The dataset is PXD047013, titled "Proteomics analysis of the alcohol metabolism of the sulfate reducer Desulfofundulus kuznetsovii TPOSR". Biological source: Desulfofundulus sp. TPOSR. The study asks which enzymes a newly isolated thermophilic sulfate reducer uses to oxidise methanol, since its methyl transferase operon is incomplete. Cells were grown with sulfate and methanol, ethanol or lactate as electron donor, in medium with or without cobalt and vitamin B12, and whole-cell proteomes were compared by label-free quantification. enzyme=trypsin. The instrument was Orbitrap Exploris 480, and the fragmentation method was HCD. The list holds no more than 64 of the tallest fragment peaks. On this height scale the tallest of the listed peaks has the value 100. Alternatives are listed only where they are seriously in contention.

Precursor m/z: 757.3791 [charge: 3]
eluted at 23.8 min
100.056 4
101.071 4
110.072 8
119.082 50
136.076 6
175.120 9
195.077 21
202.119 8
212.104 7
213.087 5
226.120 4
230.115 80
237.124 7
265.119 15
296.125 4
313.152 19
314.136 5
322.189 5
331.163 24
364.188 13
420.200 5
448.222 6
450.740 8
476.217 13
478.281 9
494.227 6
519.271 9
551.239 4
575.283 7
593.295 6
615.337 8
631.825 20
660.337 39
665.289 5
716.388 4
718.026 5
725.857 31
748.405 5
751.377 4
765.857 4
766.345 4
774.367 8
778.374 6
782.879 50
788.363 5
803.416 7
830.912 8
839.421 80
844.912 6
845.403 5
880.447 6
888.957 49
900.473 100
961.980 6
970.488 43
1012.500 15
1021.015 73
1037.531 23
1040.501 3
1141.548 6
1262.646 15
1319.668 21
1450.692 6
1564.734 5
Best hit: TQTYVLNMGPQHPSTHGVFR (0.99)
Theoretical neutral mass: 2269.1062 Da
Precursor mass error: +4.1 ppm
Share of listed intensity explained: 85%
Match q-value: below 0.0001
Marked peaks: 101.071: imm(Q) | 110.072: imm(H) | 136.076: imm(Y) | 175.120: y1 | 202.119: a2 | 212.104: b2-H2O | 213.087: b2-NH3 | 226.120: internal PQ | 230.115: b2 | 237.124: internal TY-CO | 265.119: internal TY | 313.152: b3-H2O | 314.136: b3-NH3 | 322.189: y2 | 331.163: b3 | 364.188: internal TYV | 420.200: internal GPQH | 450.740: y8 2+ | 476.217: b4-H2O | 478.281: y4 | 494.227: b4 | 519.271: y9 2+ | 575.283: b5-H2O | 593.295: b5 | 615.337: y5 | 631.825: y11 2+ | 660.337: y12 2+ | 716.388: y6 | 725.857: y13 2+ | 751.377: precursor-H2O 3+ | 774.367: y14-NH3 2+ | 782.879: y14 2+ | 803.416: y7 | 830.912: y15-NH3 2+ | 839.421: y15 2+ | 880.447: y16-NH3 2+ | 888.957: y16 2+ | 900.473: y8 | 961.980: y17-NH3 2+ | 970.488: y17 2+ | 1012.500: y18-NH3 2+ | 1021.015: y18 2+ | 1037.531: y9 | 1262.646: y11 | 1319.668: y12